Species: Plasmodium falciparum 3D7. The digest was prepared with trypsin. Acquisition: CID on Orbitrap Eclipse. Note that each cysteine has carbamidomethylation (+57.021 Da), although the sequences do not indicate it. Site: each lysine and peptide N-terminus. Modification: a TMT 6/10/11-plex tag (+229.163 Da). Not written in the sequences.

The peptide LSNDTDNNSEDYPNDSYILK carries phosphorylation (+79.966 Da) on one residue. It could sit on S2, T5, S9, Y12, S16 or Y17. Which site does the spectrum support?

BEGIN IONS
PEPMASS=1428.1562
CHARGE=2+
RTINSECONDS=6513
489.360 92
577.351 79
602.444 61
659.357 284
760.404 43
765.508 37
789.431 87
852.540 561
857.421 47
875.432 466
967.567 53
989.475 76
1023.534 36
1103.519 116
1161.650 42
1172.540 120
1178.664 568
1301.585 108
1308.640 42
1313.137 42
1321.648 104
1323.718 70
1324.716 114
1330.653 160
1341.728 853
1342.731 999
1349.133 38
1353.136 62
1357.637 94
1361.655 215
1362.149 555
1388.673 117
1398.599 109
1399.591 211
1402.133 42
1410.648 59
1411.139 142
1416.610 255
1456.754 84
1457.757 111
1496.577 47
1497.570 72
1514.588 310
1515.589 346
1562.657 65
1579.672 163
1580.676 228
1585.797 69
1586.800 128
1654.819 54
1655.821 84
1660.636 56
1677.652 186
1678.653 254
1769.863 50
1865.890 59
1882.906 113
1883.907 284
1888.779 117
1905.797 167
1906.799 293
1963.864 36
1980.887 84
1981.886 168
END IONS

The modification is located at S9, i.e. LSNDTDNNS(ph)EDYPNDSYILK. The observation of y_9 at 1341.728, y_10 at 1456.754 and b_11 at 1514.588 is consistent with S9 and inconsistent with Y12. The site that agrees with b_6 at 875.432, b_8 at 1103.519 and y_14 at 1980.887 is S9 and not T5. S9 accounts for b_4 at 659.357, b_6 at 875.432 and b_8 at 1103.519, which S2 cannot do.

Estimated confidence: 99%
Fragment annotation: 1342.731 y_9 iso1, 1341.728 y_9, 1178.664 y_8, 852.540 y_5, 875.432 b_6, 1515.589 b_11 iso1, 1514.588 b_11, 1906.799 b_15-H3PO4 iso1, 659.357 b_4, 1416.610 b_11-H3PO4, 1678.653 b_12 iso1, 1580.676 b_12-H3PO4 iso1, 1677.652 b_12, 1981.886 y_14 iso1, 1905.797 b_15-H3PO4, 1579.672 b_12-H3PO4, 1586.800 y_11 iso1, 1172.540 b_9-H3PO4, 1103.519 b_8, 1882.906 y_14-H3PO4, 1457.757 y_10 iso1, 1301.585 b_10-H3PO4, 489.360 y_2, 1655.821 y_12-H3PO4 iso1, 1456.754 y_10, 1980.887 y_14, 989.475 b_7, 1497.570 b_11-NH3, 1323.718 y_9-H2O, 1585.797 y_11, 602.444 y_3, 1660.636 b_12-NH3, 1654.819 y_12-H3PO4, 967.567 y_6, 857.421 b_6-H2O, 1496.577 b_11-H2O, 760.404 b_5, 765.508 y_4, 1963.864 y_14-NH3